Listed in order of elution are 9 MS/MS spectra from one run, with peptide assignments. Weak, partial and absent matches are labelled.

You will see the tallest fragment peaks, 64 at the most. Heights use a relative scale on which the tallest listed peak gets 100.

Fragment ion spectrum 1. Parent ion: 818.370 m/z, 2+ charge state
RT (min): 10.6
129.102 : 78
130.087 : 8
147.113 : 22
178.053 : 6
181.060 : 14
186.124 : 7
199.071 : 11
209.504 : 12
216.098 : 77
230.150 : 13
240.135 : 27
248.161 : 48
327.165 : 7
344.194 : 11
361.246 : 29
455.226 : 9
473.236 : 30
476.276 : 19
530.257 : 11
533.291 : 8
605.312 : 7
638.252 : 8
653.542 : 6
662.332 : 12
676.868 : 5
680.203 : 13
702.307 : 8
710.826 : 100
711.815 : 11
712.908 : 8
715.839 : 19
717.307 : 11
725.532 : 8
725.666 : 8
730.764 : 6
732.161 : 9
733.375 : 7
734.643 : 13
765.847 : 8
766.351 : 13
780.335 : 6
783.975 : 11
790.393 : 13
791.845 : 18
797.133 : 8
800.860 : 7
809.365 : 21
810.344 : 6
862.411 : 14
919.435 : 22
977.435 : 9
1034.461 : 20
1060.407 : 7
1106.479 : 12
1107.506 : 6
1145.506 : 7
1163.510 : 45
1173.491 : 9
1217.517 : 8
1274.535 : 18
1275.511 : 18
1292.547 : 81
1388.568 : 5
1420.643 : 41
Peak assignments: 129.102 = y1-H2O; 130.087 = y1-NH3; 147.113 = y1; 199.071 = b2-NH3; 216.098 = b2; 230.150 = y2-H2O; 248.161 = y2; 327.165 = b3-NH3; 344.194 = b3; 361.246 = y3; 455.226 = b4-H2O; 473.236 = b4; 476.276 = y4; 605.312 = y5; 638.252 = b10²⁺; 702.307 = y11-NH3²⁺; 710.826 = y11²⁺; 717.307 = b6; 733.375 = y6; 765.847 = y12-H2O²⁺; 766.351 = y12-NH3²⁺; 809.365 = parent-H2O²⁺; 919.435 = y7; 1034.461 = y8; 1145.506 = y9-H2O; 1163.510 = y9; 1274.535 = y10-H2O; 1275.511 = b10; 1292.547 = y10; 1388.568 = b11; 1420.643 = y11
Sequences that fit:
#1 SQKEEDE[Carbamidomethyl]QEDLTK (very low, 25%)
#2 SQKEEDEQED[Carbamidomethyl]LTK (very low, 25%)
#3 SQKEEDEQE[Carbamidomethyl]DLTK (very low, 20%)
Too few site-determining ions to place the modification firmly.

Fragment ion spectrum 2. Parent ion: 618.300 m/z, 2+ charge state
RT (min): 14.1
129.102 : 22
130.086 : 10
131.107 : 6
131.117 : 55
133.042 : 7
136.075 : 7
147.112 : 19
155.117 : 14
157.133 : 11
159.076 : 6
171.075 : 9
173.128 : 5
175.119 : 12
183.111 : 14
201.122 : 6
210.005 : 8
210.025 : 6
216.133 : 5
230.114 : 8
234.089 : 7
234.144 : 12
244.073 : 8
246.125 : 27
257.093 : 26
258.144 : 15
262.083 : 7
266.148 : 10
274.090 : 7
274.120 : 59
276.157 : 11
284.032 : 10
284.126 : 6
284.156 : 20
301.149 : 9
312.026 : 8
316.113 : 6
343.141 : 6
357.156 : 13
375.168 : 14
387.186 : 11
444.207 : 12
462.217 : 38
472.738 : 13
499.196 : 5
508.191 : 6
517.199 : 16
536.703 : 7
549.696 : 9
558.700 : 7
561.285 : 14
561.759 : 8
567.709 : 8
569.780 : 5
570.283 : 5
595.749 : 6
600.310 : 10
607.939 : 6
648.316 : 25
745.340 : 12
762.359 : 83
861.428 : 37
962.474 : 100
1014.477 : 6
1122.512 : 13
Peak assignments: 129.102 = y1-H2O; 130.086 = y1-NH3; 133.042 = imm C(cam); 147.112 = y1; 173.128 = int. TV-CO; 183.111 = int. TV-H2O; 201.122 = int. TV; 234.089 = int. C[Carbamidomethyl]T-CO; 244.073 = int. C[Carbamidomethyl]T-H2O; 246.125 = a2; 258.144 = y2-H2O; 262.083 = int. C[Carbamidomethyl]T; 274.120 = b2; 276.157 = y2; 301.149 = int. VNS; 316.113 = int. E[Carbamidomethyl]E; 357.156 = b3-H2O; 375.168 = b3; 444.207 = y3-H2O; 462.217 = y3; 472.738 = y8-H2O²⁺; 561.285 = y4; 561.759 = y9²⁺; 648.316 = y5; 762.359 = y6; 861.428 = y7; 962.474 = y8; 1122.512 = y9
Sequences that fit:
#1 LC[Carbamidomethyl]TVNSVE[Carbamidomethyl]EK (moderate, 75%)

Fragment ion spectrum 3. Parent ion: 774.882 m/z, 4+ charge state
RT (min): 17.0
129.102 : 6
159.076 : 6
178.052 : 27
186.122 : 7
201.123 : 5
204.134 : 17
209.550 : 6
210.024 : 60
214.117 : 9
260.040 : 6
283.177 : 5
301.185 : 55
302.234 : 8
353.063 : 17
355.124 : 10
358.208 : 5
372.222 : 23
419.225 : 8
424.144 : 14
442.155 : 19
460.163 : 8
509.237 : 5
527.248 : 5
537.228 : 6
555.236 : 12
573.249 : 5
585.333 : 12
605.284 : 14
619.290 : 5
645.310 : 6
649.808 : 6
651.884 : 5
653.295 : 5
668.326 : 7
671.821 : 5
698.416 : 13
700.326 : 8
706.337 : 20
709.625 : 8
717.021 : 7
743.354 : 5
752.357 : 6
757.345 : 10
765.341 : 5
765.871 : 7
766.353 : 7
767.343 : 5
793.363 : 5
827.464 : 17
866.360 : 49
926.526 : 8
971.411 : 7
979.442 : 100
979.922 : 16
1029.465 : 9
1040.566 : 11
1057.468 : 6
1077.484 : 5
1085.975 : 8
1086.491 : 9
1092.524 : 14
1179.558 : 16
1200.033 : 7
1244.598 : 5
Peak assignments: 129.102 = y1-H2O; 186.122 = y2-H2O; 204.134 = y2; 283.177 = y3-H2O; 301.185 = y3; 372.222 = y4; 585.333 = y6; 649.808 = b10²⁺; 653.295 = b17³⁺; 698.416 = y7; 700.326 = b11²⁺; 757.345 = b20³⁺; 827.464 = y8; 926.526 = y9; 979.442 = b17²⁺; 1040.566 = y10; 1057.468 = b8; 1077.484 = b19-NH3²⁺; 1085.975 = b19²⁺; 1200.033 = b21²⁺
Sequences that fit:
#1 KNH[Carbamidomethyl]KEEM[Oxidation]SQLTGQNSGDVNVEINVAPGK (very low, 10%)
#2 KNHKE[Carbamidomethyl]EM[Oxidation]SQLTGQNSGDVNVEINVAPGK (very low, 5%)
#3 KNHKEE[Carbamidomethyl]M[Oxidation]SQLTGQNSGDVNVEINVAPGK (very low, 5%)
#4 [Carbamidomethyl]-KNHKEEM[Oxidation]SQLTGQNSGDVNVEINVAPGK (very low, 5%)
Too few site-determining ions to place the modification firmly.

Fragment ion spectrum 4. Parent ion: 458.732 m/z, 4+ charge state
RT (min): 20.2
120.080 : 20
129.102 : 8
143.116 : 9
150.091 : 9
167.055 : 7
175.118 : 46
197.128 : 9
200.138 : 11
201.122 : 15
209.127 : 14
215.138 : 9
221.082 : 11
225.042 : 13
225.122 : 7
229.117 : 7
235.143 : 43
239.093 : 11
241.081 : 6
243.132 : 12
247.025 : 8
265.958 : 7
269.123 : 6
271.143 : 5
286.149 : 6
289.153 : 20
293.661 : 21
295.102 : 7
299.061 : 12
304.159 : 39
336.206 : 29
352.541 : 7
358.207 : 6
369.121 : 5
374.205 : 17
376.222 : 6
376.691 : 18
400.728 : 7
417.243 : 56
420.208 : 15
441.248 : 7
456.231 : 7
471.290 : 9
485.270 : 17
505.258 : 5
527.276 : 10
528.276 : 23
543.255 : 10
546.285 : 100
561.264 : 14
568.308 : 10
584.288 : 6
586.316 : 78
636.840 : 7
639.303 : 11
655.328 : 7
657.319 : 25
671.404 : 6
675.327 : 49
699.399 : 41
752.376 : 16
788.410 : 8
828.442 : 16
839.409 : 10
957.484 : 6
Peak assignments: 120.080 = imm F; 175.118 = y1; 376.691 = y6²⁺; 420.208 = y7²⁺; 456.231 = y3; 505.258 = y9²⁺; 561.264 = b5-H2O; 584.288 = y4; 655.328 = y5; 752.376 = y6; 839.409 = y7
Sequences that fit:
#1 ESSKFPFGISPAQSH[Carbamidomethyl]R (low, 40%)

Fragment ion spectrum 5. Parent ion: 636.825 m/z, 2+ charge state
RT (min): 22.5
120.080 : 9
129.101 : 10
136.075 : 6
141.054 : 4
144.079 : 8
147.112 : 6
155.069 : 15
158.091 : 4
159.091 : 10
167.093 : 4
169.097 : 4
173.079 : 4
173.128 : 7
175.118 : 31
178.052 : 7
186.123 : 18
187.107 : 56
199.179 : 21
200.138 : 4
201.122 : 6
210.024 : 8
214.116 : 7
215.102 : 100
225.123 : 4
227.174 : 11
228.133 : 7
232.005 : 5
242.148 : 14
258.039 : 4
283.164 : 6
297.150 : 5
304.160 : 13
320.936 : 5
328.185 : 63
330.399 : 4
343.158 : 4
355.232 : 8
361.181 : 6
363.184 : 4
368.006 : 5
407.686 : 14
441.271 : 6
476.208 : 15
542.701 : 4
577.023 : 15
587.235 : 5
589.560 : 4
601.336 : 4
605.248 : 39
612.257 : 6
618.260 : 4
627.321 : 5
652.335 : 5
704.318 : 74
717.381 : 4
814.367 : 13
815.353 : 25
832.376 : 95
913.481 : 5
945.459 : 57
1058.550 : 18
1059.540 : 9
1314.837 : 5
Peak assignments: 158.091 = y1-NH3; 175.118 = y1; 187.107 = a2; 199.179 = int. LL-CO; 200.138 = int. QV-CO; 215.102 = b2; 227.174 = int. LL; 228.133 = int. QV; 242.148 = int. LQ; 304.160 = y2; 328.185 = b3; 355.232 = int. LLQ; 407.686 = y6-H2O²⁺; 441.271 = b4; 476.208 = y3; 587.235 = y4-H2O; 605.248 = y4; 704.318 = y5; 814.367 = y6-H2O; 815.353 = y6-NH3; 832.376 = y6; 945.459 = y7; 1058.550 = y8
Sequences that fit:
#1 DVLLQVED[Carbamidomethyl]ER (low, 60%)
#2 DVLLQVEDE[Carbamidomethyl]R (very low, 15%)
Too few site-determining ions to place the modification firmly.

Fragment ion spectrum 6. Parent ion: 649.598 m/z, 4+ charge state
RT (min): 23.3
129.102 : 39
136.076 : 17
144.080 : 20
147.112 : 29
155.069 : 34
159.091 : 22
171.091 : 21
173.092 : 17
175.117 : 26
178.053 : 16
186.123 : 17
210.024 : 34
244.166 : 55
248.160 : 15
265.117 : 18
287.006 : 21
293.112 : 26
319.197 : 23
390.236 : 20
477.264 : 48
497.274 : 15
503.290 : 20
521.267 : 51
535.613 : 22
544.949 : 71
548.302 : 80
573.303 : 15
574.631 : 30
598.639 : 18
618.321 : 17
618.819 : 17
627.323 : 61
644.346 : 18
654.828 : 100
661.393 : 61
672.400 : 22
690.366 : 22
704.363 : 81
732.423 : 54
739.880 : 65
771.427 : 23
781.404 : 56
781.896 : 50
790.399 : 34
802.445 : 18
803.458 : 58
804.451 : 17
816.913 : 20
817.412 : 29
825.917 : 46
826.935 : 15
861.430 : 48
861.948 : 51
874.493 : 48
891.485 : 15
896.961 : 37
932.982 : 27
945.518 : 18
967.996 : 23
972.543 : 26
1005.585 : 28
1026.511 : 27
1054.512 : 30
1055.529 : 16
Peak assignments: 129.102 = y1-H2O; 147.112 = y1; 173.092 = int. AT; 186.123 = b1; 248.160 = y2; 319.197 = y3; 390.236 = y4; 477.264 = y5; 548.302 = y6; 574.631 = b16³⁺; 654.828 = b11²⁺; 661.393 = y7; 704.363 = b12²⁺; 732.423 = y8; 739.880 = b13²⁺; 781.404 = b14-H2O²⁺; 781.896 = b14-NH3²⁺; 790.399 = b14²⁺; 803.458 = y9; 816.913 = b15-H2O²⁺; 817.412 = b15-NH3²⁺; 825.917 = b15²⁺; 874.493 = y10; 896.961 = b17²⁺; 967.996 = b19²⁺
Sequences that fit:
#1 [Carbamidomethyl]-KKVEHEISEGNVATAAAAALASAATK (very low, 25%)
#2 KKVEH[Carbamidomethyl]EISEGNVATAAAAALASAATK (very low, 15%)
#3 KKVEHEISE[Carbamidomethyl]GNVATAAAAALASAATK (very low, 10%)
#4 KKVEHE[Carbamidomethyl]ISEGNVATAAAAALASAATK (very low, 10%)
Too few site-determining ions to place the modification firmly.

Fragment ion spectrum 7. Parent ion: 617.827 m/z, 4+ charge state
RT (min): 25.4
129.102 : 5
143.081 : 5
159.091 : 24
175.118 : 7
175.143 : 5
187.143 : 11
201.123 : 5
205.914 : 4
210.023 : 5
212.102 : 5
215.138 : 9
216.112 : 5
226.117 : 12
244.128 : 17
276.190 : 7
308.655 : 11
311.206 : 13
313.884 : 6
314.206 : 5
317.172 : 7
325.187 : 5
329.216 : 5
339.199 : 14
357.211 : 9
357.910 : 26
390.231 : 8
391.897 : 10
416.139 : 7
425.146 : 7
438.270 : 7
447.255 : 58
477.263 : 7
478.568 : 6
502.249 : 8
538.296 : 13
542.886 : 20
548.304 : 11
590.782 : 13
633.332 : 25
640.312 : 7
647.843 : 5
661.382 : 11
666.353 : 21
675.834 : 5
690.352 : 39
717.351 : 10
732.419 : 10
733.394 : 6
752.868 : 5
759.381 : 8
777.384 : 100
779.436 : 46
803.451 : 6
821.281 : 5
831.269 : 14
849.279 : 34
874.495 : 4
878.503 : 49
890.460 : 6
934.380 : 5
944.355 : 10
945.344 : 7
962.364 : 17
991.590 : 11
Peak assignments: 175.118 = y1; 647.843 = b14-NH3²⁺; 690.352 = y6; 777.384 = y7
Sequences that fit:
#1 TASNLAAARLTGPSHNKSSLGEER as its M+1 isotope (very low, 35%)

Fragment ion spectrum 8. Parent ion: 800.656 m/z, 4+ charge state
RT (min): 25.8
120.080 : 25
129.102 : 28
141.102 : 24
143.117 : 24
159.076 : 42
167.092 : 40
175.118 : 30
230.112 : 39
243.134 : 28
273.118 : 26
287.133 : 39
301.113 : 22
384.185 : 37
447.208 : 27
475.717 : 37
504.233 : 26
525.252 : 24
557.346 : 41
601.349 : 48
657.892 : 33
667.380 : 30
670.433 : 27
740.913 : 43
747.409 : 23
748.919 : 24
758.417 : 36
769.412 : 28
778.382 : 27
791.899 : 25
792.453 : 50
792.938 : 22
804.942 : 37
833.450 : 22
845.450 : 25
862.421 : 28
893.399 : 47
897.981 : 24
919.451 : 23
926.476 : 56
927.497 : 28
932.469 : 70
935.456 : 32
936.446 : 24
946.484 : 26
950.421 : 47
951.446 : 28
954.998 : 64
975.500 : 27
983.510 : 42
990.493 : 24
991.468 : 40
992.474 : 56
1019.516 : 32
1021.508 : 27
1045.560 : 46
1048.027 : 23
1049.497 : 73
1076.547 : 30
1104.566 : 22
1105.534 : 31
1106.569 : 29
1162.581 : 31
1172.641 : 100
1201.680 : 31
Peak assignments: nothing assigned
Sequences that fit: no confident match

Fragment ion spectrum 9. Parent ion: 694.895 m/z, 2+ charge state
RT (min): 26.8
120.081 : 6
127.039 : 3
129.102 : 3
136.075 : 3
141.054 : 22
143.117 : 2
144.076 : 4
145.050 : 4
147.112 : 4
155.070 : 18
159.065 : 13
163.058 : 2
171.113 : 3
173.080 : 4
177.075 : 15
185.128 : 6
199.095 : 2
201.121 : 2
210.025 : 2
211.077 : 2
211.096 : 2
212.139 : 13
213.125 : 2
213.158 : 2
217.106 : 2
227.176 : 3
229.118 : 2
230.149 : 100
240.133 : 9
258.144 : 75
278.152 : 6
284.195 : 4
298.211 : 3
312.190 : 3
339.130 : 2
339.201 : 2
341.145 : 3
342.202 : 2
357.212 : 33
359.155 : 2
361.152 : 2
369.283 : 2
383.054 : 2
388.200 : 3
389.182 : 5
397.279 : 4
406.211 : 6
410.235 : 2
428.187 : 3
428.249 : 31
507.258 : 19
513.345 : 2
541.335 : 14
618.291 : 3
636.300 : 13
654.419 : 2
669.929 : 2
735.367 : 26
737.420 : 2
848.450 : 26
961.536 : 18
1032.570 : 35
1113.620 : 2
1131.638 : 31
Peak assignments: 129.102 = y1-H2O; 143.117 = int. VA-CO; 147.112 = y1; 171.113 = int. VA; 185.128 = int. AL; 201.121 = int. VE-CO; 213.158 = int. LV; 227.176 = int. LL; 229.118 = int. VE; 230.149 = a2; 240.133 = b2-H2O; 258.144 = b2; 278.152 = y2; 284.195 = int. LVA; 298.211 = int. ALL; 339.201 = b3-H2O; 341.145 = int. ETQ-H2O; 342.202 = int. LVE; 357.212 = b3; 359.155 = int. ETQ; 361.152 = int. TQM; 388.200 = y3-H2O; 389.182 = y3-NH3; 397.279 = int. LVAL; 406.211 = y3; 410.235 = b4-H2O; 428.249 = b4; 507.258 = y4; 541.335 = b5; 618.291 = y5-H2O; 636.300 = y5; 654.419 = b6; 735.367 = y6; 848.450 = y7; 961.536 = y8; 1032.570 = y9; 1113.620 = y10-H2O; 1131.638 = y10
Sequences that fit:
#1 [Carbamidomethyl]-SLVALLVETQMK (moderate, 65%)

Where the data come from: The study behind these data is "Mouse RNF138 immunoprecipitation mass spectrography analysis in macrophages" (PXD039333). Sample source (organism): Mus musculus. Recorded for this sample: strain: RAW264.7; material: macrophage cells; extract: co-immunoprecipitate, in-gel tryptic digest. The enzyme used for digestion was trypsin. Which instrument and fragmentation? Q Exactive HF and HCD.